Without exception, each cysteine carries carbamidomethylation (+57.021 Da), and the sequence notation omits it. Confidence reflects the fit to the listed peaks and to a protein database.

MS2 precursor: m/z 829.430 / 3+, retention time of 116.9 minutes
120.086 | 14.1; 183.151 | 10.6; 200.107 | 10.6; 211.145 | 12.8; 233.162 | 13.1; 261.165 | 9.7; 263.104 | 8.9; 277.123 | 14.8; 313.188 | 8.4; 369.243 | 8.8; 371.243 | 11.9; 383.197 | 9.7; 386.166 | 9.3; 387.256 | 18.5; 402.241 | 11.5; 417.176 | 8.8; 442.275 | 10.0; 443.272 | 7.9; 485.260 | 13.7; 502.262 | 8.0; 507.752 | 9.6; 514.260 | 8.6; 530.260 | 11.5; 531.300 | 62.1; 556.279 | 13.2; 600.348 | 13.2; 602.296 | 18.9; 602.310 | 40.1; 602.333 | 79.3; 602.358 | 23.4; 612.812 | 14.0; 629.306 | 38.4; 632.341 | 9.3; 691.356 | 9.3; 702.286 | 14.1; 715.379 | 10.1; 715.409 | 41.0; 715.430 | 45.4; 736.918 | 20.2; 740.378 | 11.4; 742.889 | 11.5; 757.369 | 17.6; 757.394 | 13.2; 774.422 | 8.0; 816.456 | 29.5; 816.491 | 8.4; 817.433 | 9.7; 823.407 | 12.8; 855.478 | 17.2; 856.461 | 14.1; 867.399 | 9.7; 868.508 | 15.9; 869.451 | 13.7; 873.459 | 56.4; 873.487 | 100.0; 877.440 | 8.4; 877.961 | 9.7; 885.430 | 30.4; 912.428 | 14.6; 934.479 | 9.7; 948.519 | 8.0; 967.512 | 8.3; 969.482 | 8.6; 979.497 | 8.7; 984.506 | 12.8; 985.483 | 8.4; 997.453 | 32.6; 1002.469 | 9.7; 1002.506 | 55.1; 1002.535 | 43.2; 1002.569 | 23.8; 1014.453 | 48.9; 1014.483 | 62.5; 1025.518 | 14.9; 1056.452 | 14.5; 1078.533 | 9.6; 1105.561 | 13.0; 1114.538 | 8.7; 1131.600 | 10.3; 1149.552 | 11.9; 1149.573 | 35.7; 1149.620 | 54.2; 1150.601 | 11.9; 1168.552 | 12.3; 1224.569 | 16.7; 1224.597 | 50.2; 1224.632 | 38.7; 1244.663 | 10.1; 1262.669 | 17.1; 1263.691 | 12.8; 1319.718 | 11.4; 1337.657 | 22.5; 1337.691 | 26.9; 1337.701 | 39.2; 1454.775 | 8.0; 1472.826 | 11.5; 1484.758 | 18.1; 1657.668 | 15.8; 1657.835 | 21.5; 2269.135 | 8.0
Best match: AQIGCVQQEPILFEGTIAENIR
Match confidence: 0.99
Chemical formula: C108H176N30O35S
Theoretical neutral mass: 2485.2635 Da
Cleavages seen: 14 of 21
Observed mass: 2485.268 Da
Peak annotations: 200.107 -> b2, 313.188 -> b3, 386.166 -> internal-QQE, 402.241 -> y3, 514.260 -> y4-NH3, 602.333 -> y5, 629.306 -> b6, 715.409 -> y6, 736.918 -> y13^2, 757.369 -> b7, 816.456 -> y7, 855.478 -> y8-H2O, 856.461 -> y8-NH3, 867.399 -> b8-H2O, 873.487 -> y8, 885.430 -> b8, 984.506 -> y9-H2O, 985.483 -> y9-NH3, 997.453 -> b9-NH3, 1002.535 -> y9, 1014.453 -> b9, 1078.533 -> y19-H2O^2, 1131.600 -> y10-H2O, 1149.573 -> y10, 1224.597 -> b11, 1244.663 -> y11-H2O, 1262.669 -> y11, 1337.691 -> b12, 1454.775 -> y13-H2O, 1472.826 -> y13, 1484.758 -> b13, 2269.135 -> y20-H2O

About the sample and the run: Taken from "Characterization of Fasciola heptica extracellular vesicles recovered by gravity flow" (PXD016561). Organism(s): Fasciola hepatica. Conditions of this sample: material: extracellular vesicles from excretory-secretory products; time: adult stage, 5 h culture; extract: gravity flow dialysis isolation. Peptides were generated by digestion with trypsin.